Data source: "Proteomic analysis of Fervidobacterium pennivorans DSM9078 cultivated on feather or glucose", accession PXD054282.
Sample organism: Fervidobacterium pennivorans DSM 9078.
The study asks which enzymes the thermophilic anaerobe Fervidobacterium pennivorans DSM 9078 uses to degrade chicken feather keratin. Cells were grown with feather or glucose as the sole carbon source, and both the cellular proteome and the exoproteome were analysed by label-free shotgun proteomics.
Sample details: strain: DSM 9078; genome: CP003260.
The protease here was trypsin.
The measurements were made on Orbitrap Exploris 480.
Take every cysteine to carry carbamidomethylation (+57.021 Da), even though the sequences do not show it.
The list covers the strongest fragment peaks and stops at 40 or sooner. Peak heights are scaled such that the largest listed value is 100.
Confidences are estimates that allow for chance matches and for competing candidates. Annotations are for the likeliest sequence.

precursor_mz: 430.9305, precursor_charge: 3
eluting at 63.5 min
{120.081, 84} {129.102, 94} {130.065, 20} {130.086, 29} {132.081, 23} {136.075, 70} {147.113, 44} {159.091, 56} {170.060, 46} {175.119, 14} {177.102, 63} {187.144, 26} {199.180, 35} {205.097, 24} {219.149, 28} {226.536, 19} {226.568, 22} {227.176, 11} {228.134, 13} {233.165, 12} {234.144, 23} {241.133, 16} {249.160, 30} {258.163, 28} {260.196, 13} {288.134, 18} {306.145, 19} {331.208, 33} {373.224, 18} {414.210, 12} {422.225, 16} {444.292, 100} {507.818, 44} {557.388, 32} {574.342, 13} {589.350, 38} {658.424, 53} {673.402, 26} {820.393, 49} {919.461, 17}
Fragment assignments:
y1-H2O+	129.102
y1-NH3+	130.086
imm Y	136.075
y1+	147.113
y2+	234.144
a2+	249.160
y7++	373.224
y4+	422.225
y9++	507.818
y10++	589.350
Match: LYIRLPLSTSK
Confidence: 99%
Mods: none
Chemical formula: C60H103N15O16
Error: -0.8 ppm
Bond coverage: 6 of 10
Protein: Type II secretory pathway, component PulD (Ferpe_1676, H9UDZ1)
Position in protein: 116-126
Organism: Fervidobacterium pennivorans
Observed mass: 1289.770 Da